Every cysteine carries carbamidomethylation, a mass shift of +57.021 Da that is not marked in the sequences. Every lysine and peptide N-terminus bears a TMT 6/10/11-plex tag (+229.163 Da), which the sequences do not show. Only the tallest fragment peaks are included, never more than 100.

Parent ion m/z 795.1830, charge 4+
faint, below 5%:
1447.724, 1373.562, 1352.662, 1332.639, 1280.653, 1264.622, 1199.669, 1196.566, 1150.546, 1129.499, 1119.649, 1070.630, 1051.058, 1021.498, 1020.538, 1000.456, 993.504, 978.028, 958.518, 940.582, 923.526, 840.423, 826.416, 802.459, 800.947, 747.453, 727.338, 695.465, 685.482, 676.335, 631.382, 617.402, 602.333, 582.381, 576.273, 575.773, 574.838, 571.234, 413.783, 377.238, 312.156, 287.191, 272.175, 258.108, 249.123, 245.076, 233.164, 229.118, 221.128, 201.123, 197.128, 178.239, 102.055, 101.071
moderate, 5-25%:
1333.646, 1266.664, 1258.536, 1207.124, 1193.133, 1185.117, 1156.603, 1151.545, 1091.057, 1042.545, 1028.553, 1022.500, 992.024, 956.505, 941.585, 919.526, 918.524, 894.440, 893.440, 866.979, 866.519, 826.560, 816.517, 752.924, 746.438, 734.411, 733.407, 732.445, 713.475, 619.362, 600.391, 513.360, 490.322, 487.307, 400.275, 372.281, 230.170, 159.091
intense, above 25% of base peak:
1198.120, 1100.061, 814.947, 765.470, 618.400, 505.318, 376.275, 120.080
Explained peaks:
| m/z | ion |
|---|---|
| 376.28 | y1 +K |
| 505.32 | y2 +E |
| 618.40 | y3 +L |
| 765.47 | y4 +F |
| 866.52 | y5 +T |
| 287.19 | b1 +G |
| 400.28 | b2 +I |
| 513.36 | b3 +I |
| 600.39 | b4 +S |
| 713.48 | b5 +I |
| 826.56 | b6 +L |
| 941.59 | b7 +D |
| 1070.63 | b8 +E |
| 1199.67 | b9 +E |
| 814.95 | b12^2 +CLR |
| 956.51 | b15^2 +PGE |
| 992.02 | b16^2 +A |
| 1042.55 | b17^2 +T |
| 1100.06 | b18^2 +D |
| 1156.60 | b19^2 +L |
| 1207.12 | b20^2 +T |
| 1280.65 | b21^2 +F |
| 487.31 | y2-H2O |
| 747.45 | y4-H2O |
| 582.38 | b4-H2O |
| 695.47 | b5-H2O |
| 1091.06 | b18-H2O^2 |
| 1198.12 | b20-H2O^2 |
| 372.28 | a2 |
| 685.48 | a5 |
| 201.12 | internal IS |
| 221.13 | internal TF-CO |
| 229.12 | internal LD |
| 245.08 | internal DE |
| 249.12 | internal TF |
| 258.11 | internal GEA |
| 571.23 | internal PGEATD |
| 102.06 | immonium E |
| 120.08 | immonium F |
| 230.17 | tag ion |
Sequences that fit:
1) GIISILDEECLRPGEATDLTFLEK 0.99
Modifications: only the fixed ones
Theoretical neutral mass: 3176.7045 Da
Precursor error: -0.5 ppm
Intensity explained: 67%
Backbone bonds with an ion: 19 of 23
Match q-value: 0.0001
Source protein: Myosin IC (MYO1C, A0ABI8ALD7)
Location: 497-520
Species: Felis catus
Precursor neutral mass: 3176.703 Da
Residues the ladder does not order: C10-R12, P13-E15

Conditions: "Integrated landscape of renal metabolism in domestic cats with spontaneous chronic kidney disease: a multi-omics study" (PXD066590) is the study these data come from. The sample was taken from Felis catus. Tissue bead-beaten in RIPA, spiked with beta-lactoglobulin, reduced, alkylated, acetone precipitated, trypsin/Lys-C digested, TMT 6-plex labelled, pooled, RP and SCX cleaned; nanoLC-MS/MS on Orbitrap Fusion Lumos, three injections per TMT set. Enzymatic digestion was performed using trypsin. Instrument | Orbitrap Fusion Lumos.